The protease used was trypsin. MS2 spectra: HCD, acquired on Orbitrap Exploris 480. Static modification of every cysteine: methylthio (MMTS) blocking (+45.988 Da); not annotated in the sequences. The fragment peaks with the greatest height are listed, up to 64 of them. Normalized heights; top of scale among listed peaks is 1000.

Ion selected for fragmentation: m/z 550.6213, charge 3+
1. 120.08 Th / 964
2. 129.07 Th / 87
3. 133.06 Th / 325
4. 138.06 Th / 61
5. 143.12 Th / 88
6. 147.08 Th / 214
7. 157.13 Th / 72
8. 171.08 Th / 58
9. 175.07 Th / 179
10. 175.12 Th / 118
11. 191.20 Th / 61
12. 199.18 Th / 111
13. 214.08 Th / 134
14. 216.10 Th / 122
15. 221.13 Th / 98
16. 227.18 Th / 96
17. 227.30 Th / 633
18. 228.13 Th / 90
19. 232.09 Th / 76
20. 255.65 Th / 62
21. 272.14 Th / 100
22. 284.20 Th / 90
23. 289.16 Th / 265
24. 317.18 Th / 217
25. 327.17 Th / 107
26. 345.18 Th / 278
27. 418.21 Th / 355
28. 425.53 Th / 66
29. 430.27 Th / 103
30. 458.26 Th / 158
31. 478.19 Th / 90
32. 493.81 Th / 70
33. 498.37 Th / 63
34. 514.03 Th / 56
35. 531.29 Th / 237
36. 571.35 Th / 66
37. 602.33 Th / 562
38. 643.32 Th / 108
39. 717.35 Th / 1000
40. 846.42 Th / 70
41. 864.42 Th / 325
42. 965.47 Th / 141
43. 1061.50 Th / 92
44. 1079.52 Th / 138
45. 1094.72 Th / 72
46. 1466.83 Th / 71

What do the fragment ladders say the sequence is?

Precursor (3+) at m/z 550.6213: neutral mass 1648.842 Da.

The y series goes from the C-terminus, and its starting value is water plus a proton (19.018):
y1 175.12: +156.10 = R
y2 289.16: +114.04 = N
y3 418.21: +129.05 = E
y4 531.29: +113.08 = L/I
y5 602.33: +71.04 = A
y6 717.35: +115.02 = D
y7 864.42: +147.07 = F
y8 965.47: +101.05 = T
y9 1079.52: +114.05 = N
Whole peptide (MH+) minus the last y ion: 570.33 = a gap of unknown composition

b series, read from the N-terminus, starting from a proton (1.007):
b2 175.07: +174.06 = perhaps S + S
b3 232.09: +57.02 = G
b4 345.18: +113.09 = L/I
b5 458.26: +113.08 = L/I
b6 571.35: +113.09 = L/I

So far the sequence reads (174.06 Da)GLLLNTFDALENR, with masses in place of the unread parts. L = Leu or Ile.

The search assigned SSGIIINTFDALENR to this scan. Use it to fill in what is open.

174.06 = SS (calculated 174.064)
Peptide mass: 1648.842 Da (calculated).

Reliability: very high
Annotated peaks:
mz,ion
717.35,y6
120.08,Imm-F
602.33,y5
418.21,y3
864.42,y7
345.18,b4
289.16,y2
531.29,y4
317.18,a4
147.08,a2
175.07,b2
458.26,b5
965.47,y8
1079.52,y9
214.08,b3-18
216.10,int NT
175.12,y1
199.18,int II-28
327.17,b4-18
430.27,a5
272.14,y2-17
227.18,int II
1061.50,y9-18
228.13,int IN
478.19,int NTFD
284.20,int GII
232.09,b3
846.42,y7-18
571.35,b6